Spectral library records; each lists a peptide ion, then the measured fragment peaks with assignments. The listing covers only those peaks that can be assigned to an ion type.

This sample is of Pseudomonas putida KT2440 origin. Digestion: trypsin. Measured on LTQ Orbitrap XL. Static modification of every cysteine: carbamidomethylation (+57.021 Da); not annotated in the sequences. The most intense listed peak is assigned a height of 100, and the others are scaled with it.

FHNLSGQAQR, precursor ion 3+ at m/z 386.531
84.045 42 Q-NH3 immonium
86.097 86 L/I immonium
101.071 17 Q immonium
110.071 18 H immonium
120.081 81 F immonium
175.118 95 y1+
285.134 59 b2+
286.152 12 y2-NH3+
303.177 20 y2+
374.213 100 y3+
399.176 60 b3+
485.242 21 y4-NH3+
512.257 6 b4+
542.267 46 y5-NH3+
559.290 42 y5+
ID confidence: 99%